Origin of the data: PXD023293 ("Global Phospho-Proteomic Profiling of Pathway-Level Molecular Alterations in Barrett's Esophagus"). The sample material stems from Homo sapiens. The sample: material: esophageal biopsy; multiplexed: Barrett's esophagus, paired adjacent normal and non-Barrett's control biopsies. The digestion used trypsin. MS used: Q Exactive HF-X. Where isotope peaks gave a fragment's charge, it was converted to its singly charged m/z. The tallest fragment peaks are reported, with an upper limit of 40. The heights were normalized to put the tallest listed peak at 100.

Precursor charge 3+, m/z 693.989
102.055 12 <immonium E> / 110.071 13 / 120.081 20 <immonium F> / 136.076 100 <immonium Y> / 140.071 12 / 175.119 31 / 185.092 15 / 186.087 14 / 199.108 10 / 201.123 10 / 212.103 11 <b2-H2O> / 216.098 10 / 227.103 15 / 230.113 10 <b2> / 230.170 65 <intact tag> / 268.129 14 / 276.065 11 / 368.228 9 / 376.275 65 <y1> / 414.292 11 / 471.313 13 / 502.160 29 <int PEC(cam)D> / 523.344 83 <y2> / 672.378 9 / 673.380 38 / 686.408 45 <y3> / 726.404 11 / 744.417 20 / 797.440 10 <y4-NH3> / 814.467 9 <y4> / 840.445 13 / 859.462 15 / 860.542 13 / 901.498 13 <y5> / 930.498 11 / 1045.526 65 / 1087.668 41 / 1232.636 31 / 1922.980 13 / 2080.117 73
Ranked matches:
- QTPTSPEC(cam)DYSQYFK(tmt) 0.90
Formula: C89[13C]4H135N20[15N]O31S
Matched intensity: 47%
Bond coverage: 6 of 14
Source protein: Keratin, type I cytoskeletal 15 (KRT15, P19012)
Protein positions: 144-158
Measured neutral mass: 2078.945 Da
Order taken from the database: Q1-T2, P3-Y10